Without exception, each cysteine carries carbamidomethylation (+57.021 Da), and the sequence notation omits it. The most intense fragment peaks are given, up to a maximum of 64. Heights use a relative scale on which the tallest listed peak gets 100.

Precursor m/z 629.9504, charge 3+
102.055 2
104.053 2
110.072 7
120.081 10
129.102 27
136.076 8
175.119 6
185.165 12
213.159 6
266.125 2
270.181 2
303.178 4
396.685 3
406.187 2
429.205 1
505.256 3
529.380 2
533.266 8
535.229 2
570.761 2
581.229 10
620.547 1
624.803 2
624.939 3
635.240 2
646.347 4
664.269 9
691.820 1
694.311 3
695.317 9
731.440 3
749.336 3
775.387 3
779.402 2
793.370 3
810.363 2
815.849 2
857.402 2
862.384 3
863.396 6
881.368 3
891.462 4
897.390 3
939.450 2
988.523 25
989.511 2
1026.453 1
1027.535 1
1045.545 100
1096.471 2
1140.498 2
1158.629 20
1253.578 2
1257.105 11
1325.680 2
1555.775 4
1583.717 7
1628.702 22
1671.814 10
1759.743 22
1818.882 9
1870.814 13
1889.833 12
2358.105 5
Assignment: KMMDEINYAKEEACR (near certain)
Elemental formula: C77H126N22O27S3
Error: -1.7 ppm
Explained intensity: 21%
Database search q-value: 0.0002
Taxon: Homo sapiens
Neutral mass: 1886.829 Da
Residues whose order the peaks leave open: A13-C14
Fragment ions:
102.055  imm. E
104.053  imm. M
136.076  imm. Y
175.119  y1
396.685  y6^2+
406.187  y3
535.229  y4
570.761  y9^2+
664.269  y5
691.820  y11^2+
749.336  y12^2+
862.384  b7
863.396  y7
1026.453  y8
1096.471  b9
1140.498  y9
1253.578  y10
1628.702  y13
1759.743  y14

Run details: Sample from Homo sapiens. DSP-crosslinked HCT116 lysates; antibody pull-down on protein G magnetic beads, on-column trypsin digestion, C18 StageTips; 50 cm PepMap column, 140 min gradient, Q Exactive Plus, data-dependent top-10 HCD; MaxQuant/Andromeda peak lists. Sample conditions: strain: HCT116; material: cells; treatment: DSP crosslinking; extract: immunoprecipitation, on-bead tryptic digest. Enzymatic digestion was performed using trypsin. The measurements were made on Q Exactive Plus. Charge deconvolution was applied to those fragments whose charge was readable.